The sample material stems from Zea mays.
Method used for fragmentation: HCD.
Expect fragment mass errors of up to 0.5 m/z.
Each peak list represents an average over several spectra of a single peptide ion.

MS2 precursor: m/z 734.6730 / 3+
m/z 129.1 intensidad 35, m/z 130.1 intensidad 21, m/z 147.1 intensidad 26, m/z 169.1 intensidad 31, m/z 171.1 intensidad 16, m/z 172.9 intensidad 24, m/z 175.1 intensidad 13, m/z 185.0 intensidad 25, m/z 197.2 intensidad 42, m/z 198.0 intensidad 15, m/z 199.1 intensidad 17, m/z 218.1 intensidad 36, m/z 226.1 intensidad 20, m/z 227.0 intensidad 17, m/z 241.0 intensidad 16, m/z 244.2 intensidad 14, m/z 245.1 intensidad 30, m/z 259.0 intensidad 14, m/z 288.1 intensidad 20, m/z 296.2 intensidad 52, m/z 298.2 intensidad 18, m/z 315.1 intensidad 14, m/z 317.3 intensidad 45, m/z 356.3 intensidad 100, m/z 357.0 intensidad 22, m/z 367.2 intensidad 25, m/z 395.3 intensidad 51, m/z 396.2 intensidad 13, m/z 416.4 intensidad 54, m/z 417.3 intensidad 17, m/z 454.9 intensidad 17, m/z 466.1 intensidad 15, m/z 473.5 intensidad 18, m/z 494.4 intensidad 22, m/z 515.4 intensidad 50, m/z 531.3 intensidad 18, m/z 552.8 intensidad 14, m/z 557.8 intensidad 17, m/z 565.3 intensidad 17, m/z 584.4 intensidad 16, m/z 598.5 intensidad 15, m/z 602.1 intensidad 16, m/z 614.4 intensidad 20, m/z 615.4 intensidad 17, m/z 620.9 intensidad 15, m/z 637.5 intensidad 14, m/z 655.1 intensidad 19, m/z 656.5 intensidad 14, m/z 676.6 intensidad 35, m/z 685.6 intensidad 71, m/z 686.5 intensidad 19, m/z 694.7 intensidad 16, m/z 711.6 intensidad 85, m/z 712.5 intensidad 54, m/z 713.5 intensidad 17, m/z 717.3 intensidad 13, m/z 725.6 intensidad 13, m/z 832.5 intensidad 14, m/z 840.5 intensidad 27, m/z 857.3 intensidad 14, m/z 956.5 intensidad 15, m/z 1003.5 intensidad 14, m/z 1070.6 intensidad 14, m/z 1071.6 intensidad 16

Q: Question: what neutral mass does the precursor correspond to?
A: 2200.997 Da; that is (m/z − 1.00728) times 3.

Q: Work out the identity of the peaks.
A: 129.1 (y1-H2O+) | 147.1 (y1+) | 218.1 (y2+) | 288.1 (b3+) | 317.3 (y3+) | 356.3 (y7++) | 416.4 (y4+) | 417.3 (y4+ isotope) | 515.4 (y5+) | 531.3 (b5+) | 614.4 (y6+) | 711.6 (y7+) | 840.5 (y8+) | 857.3 (b9-NH3+) | 1003.5 (b10+) | 1070.6 (y10+)

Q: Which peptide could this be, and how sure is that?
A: DGDNEKGGTEEDDEPVVVVAK 99%

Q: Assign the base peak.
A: You are looking at y7++ at m/z 356.3, which corresponds to the last 7 residues (PVVVVAK), charge 2+.

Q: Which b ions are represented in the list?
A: b3, b5 and b10.

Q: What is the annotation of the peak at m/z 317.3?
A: The signal at m/z 317.3 corresponds to y3+, namely the last 3 residues (VAK), charge 1+.

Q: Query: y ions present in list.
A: y1, y2, y3, y4, y5, y6, y7, y8 and y10.